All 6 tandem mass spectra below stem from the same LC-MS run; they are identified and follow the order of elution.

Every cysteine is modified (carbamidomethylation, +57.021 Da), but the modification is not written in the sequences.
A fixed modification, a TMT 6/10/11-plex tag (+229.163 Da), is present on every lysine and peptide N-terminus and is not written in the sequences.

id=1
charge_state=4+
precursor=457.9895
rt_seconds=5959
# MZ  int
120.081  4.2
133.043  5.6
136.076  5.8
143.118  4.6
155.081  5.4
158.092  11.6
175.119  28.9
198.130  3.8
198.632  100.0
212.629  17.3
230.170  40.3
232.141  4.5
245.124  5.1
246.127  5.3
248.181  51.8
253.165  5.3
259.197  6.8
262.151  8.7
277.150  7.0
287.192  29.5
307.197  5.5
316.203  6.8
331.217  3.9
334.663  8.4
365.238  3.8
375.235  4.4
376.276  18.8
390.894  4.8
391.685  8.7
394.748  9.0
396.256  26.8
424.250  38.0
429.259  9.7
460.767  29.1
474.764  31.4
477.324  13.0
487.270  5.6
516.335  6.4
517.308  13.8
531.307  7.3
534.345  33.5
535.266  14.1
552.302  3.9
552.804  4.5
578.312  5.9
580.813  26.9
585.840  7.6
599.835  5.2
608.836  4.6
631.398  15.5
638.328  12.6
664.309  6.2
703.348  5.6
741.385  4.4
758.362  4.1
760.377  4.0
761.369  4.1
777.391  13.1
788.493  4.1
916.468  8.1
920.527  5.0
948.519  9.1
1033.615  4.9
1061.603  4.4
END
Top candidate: GHEDGGIRLECISR as its M+1 isotope
Match confidence: 99%
Next best: nothing close
Marked peaks: 133.043: immonium C(cam), 158.092: y1-NH3, 175.119: y1, 212.629: b2^2, 230.170: cleaved tag, 245.124: y2-NH3, 259.197: a1, 262.151: y2, 277.150: b3^2, 287.192: b1, 334.663: b4^2, 375.235: y3, 391.685: b6^2, 396.256: a2, 424.250: b2, 535.266: y4, 552.302: y9^2, 552.804: y9^2+i, 580.813: y10^2, 638.328: y11^2, 664.309: y5, 777.391: y6, 916.468: y7-NH3

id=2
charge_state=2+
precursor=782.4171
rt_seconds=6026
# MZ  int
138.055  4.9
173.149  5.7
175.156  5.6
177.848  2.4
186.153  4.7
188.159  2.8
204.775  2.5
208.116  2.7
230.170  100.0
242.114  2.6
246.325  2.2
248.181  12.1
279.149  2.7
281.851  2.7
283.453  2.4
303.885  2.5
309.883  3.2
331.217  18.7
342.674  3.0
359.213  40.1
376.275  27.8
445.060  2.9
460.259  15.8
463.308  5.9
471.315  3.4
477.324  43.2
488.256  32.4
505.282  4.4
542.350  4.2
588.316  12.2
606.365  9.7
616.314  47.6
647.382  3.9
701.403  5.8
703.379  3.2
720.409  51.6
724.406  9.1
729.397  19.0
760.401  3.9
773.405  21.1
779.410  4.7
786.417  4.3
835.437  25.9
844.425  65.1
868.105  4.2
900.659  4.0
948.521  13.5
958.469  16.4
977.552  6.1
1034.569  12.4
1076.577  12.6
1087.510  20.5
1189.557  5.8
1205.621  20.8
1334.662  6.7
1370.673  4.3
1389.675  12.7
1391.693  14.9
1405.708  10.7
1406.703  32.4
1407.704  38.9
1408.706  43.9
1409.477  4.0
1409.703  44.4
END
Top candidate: EEQLDNETK
Match confidence: 99%
Next best: nothing close
Marked peaks: 230.170: cleaved tag, 331.217: a1, 359.213: b1, 376.275: y1, 460.259: a2, 477.324: y2, 488.256: b2, 588.316: a3, 606.365: y3, 616.314: b3, 701.403: a4, 703.379: y4-NH3, 720.409: y4, 729.397: b4, 773.405: prec-H2O^2, 835.437: y5, 844.425: b5, 948.521: y6, 958.469: b6, 1076.577: y7, 1087.510: b7, 1205.621: y8

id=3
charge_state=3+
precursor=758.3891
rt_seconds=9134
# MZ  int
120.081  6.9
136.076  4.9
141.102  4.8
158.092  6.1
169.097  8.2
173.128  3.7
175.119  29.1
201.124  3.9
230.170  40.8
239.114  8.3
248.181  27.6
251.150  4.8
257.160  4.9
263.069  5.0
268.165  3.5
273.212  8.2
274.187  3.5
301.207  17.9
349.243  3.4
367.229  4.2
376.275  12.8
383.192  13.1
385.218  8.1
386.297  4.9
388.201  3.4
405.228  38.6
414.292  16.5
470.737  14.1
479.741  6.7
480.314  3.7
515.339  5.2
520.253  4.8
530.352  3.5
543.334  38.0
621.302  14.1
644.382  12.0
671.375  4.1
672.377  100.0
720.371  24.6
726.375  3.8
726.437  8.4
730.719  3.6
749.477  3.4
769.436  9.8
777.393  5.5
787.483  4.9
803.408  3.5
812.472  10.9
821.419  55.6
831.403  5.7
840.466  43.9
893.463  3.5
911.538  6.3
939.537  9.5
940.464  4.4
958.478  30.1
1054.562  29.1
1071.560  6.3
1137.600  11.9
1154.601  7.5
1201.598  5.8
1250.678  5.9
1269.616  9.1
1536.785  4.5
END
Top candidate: ALEEPAVDM(+15.99)LHTVTDMVR as its M+1 isotope
Match confidence: 99%
Next best: nothing close
Marked peaks: 141.102: internal PA-CO, 158.092: y1-NH3, 169.097: internal PA, 173.128: internal TV-CO, 175.119: y1, 201.124: internal TV, 230.170: cleaved tag, 239.114: internal HT, 251.150: internal LH, 257.160: y2-NH3, 263.069: internal DM(+15.99), 268.165: internal PAV, 273.212: a1, 274.187: y2, 301.207: b1, 383.192: internal PAVD, 386.297: a2, 388.201: y3-NH3, 405.228: y3, 414.292: b2, 470.737: y8-H2O^2, 479.741: y8^2, 515.339: a3, 520.253: y4, 543.334: b3, 621.302: y5, 644.382: a4, 672.377: b4, 720.371: y6, 726.375: b11^2, 769.436: b5, 803.408: y7-H2O, 812.472: a6, 821.419: y7, 840.466: b6, 911.538: a7, 939.537: b7, 940.464: y8-H2O, 958.478: y8, 1054.562: b8, 1071.560: y9, 1137.600: b9-CH4SO, 1154.601: y10-CH4SO, 1201.598: b9, 1250.678: b10-CH4SO, 1536.785: y14-CH4SO

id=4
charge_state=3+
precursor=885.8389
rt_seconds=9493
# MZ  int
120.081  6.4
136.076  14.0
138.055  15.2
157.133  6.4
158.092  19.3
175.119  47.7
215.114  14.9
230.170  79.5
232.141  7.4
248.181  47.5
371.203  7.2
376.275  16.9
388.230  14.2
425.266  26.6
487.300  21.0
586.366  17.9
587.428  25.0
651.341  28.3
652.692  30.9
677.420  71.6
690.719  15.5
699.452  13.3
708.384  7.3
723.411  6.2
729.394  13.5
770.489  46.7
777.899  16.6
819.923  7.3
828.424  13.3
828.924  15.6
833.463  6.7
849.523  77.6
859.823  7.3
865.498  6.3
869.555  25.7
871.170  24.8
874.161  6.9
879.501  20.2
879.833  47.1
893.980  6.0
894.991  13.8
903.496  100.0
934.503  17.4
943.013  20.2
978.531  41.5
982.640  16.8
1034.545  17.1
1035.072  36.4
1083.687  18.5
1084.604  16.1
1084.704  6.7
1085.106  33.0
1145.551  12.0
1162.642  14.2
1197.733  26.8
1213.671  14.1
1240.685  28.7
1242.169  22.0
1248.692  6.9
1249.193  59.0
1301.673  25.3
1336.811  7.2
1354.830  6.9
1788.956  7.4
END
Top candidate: KFDSSYDRNTLVAIVVGVGR as its M+1 isotope
Match confidence: 99%
Next best: nothing close
Marked peaks: 120.081: immonium F, 136.076: immonium Y, 158.092: y1-NH3, 175.119: y1, 215.114: y2-NH3, 230.170: cleaved tag, 232.141: y2, 371.203: y4-NH3, 388.230: y4, 425.266: b3^2, 487.300: y5, 586.366: y6, 587.428: b1, 651.341: b7^2, 677.420: y13^2, 699.452: y7, 729.394: b8^2, 770.489: y8, 777.899: b9-NH3^2, 828.424: b10-NH3^2, 828.924: b10-NH3^2+i, 849.523: b3, 869.555: y9, 879.501: prec-H2O^3, 879.833: prec-NH3^3, 894.991: y17-NH3^2, 903.496: y17^2, 934.503: b12-NH3^2, 943.013: b12^2, 978.531: b13^2, 982.640: y10, 1034.545: y19^2, 1035.072: b14^2, 1083.687: y11, 1084.604: b15^2, 1085.106: b15^2+i, 1197.733: y12, 1301.673: b7, 1336.811: y13-NH3, 1788.956: y17-NH3

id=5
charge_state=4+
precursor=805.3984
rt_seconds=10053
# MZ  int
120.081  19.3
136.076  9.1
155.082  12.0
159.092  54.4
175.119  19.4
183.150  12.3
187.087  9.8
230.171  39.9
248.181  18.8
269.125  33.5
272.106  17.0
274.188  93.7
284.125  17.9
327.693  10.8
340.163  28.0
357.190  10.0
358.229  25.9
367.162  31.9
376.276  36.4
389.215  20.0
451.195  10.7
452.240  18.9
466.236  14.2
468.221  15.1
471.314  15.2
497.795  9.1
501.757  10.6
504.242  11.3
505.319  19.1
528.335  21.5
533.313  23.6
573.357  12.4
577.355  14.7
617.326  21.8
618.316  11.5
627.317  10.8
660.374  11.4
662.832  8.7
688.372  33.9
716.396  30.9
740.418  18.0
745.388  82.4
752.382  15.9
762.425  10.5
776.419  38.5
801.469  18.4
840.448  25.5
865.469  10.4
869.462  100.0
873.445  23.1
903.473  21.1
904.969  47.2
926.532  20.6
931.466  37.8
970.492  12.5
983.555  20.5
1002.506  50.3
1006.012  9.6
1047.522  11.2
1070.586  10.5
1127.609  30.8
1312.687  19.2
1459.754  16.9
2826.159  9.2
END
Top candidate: QLGCGWAMSAPGNAQFGQGSGPIVLDDVR as its M+1 isotope
Match confidence: 95%
Next best: nothing close
Marked peaks: 120.081: immonium F, 155.082: internal PG, 159.092: immonium W, 175.119: y1, 230.171: cleaved tag, 269.125: internal PGN, 274.188: y2, 340.163: internal APGN, 358.229: b1, 389.215: y3, 468.221: internal PGNAQ, 471.314: b2, 504.242: y4, 528.335: b3, 617.326: y5, 660.374: a4, 688.372: b4, 716.396: y6, 745.388: b5, 903.473: a6, 926.532: y8, 931.466: b6, 983.555: y9, 1002.506: b7, 1070.586: y10, 1127.609: y11, 1312.687: y13, 1459.754: y14

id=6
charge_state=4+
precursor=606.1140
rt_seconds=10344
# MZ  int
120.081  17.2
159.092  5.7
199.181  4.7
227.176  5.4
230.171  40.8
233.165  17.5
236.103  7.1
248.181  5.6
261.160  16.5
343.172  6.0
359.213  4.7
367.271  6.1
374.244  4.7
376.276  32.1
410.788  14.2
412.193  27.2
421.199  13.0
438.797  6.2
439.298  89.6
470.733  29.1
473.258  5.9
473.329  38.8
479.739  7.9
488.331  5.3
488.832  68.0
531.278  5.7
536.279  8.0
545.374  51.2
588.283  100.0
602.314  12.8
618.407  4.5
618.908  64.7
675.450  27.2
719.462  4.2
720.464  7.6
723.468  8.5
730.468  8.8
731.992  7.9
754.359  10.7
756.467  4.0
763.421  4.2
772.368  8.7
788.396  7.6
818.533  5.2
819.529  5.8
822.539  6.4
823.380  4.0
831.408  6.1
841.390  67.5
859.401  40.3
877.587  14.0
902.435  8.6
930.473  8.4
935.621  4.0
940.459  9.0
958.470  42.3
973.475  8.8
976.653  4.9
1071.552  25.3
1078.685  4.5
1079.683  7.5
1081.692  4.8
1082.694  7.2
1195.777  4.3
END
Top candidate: ENDPSSVLLFLVGSKK as its M+1 isotope
Match confidence: 99%
Next best: nothing close
Marked peaks: 120.081: immonium F, 199.181: internal LL-CO, 227.176: internal LL, 230.171: cleaved tag, 233.165: internal LF-CO, 261.160: internal LF, 359.213: b1, 367.271: y2^2, 374.244: internal LLF, 376.276: y1, 410.788: y3^2, 439.298: y4^2, 473.258: b2, 488.331: y9^3, 488.832: y5^2, 545.374: y6^2, 588.283: b3, 618.908: y7^2, 675.450: y8^2, 731.992: y9^2, 754.359: b5-H2O, 772.368: b5, 831.408: a6, 841.390: b6-H2O, 859.401: b6, 877.587: y4, 930.473: a7, 940.459: b7-H2O, 958.470: b7, 976.653: y5, 1071.552: b8

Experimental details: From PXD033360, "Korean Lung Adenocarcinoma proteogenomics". Derived from Homo sapiens. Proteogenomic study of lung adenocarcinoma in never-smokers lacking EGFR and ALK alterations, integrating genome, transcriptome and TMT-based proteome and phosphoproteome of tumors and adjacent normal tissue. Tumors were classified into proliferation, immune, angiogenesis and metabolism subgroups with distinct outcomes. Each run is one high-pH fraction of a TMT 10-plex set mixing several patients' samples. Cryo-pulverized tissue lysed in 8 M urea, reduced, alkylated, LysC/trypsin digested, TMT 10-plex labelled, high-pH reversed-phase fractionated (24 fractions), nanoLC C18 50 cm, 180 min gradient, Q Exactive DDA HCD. The sample: material: lung tissue; clinical group: never-smoker lung adenocarcinoma without EGFR or ALK alteration; extract: tryptic peptides, high-pH reversed-phase fraction, global proteome; fraction: 23. Enzymatic digestion was performed using trypsin. These are HCD spectra acquired on Q Exactive.